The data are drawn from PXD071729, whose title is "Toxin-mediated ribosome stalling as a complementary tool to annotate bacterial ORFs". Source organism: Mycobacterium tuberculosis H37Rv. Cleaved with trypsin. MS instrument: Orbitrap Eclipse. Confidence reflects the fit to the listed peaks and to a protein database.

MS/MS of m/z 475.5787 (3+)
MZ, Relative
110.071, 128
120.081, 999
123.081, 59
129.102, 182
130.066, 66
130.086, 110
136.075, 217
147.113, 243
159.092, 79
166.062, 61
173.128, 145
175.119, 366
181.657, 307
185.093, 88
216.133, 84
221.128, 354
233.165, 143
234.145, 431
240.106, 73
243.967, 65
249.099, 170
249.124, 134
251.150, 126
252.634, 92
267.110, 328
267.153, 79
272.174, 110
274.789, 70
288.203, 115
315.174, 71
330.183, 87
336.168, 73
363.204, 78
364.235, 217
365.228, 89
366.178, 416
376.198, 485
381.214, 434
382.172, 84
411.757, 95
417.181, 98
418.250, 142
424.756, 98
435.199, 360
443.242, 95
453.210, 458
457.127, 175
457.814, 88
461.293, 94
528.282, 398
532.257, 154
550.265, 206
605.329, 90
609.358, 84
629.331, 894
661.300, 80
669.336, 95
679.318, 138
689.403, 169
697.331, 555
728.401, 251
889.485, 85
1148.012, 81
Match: EHVSPFVTFFSK
Reliability: near certain
Calculated mass: 1423.7136 Da
Precursor error: +0.5 ppm
Share of listed intensity explained: 62%
Backbone bonds with an ion: 10 of 11
Source protein: L-asparagine permease 2 (ansP2, P9WQM7)
Protein's organism: Mycobacterium tuberculosis
Annotated peaks: H immonium = 110.071, F immonium = 120.081, y1-H2O = 129.102, y1-NH3 = 130.086, y1 = 147.113, internal SP = 185.093, y2-H2O = 216.133, internal TF-CO = 221.128, y2 = 234.145, b2-H2O = 249.099, internal TF = 249.124, b2 = 267.110, y3-H2O = 363.204, b3 = 366.178, y3 = 381.214, b4-H2O = 435.199, b4 = 453.210, y4 = 528.282, b5-H2O = 532.257, b5 = 550.265, y5 = 629.331, a6 = 669.336, b6-H2O = 679.318, b6 = 697.331, y6 = 728.401